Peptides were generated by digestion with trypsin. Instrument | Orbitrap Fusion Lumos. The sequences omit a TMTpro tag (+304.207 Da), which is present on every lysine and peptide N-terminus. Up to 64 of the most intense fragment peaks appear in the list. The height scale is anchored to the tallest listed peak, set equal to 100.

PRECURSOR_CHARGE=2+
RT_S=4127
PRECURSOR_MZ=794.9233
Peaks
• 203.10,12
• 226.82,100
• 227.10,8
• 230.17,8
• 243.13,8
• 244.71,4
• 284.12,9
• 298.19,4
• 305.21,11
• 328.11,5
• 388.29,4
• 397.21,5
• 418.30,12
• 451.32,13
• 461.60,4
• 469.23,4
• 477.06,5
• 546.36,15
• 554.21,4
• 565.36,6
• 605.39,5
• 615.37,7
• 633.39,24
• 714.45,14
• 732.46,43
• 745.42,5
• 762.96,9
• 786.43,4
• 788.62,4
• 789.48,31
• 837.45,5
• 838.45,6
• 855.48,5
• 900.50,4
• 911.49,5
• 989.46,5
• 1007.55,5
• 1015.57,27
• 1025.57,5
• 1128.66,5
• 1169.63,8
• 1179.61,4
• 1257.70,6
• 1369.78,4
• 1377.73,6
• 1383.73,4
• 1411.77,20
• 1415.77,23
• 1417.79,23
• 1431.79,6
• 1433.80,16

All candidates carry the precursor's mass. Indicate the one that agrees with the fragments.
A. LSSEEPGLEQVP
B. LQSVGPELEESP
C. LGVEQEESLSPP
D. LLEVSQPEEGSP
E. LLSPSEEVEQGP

Option B.

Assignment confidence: 99%
Assignments: 203.10: y2+, 418.30: b1+, 546.36: b2+, 633.39: b3+, 732.46: b4+, 789.48: b5+, 1015.57: b7+, 1128.66: b8+, 1257.70: b9+, 615.37: b3-H2O+, 714.45: b4-H2O+, 605.39: a3+, 284.12: int. GPE, 469.23: int. PELE, 305.21: cleaved tag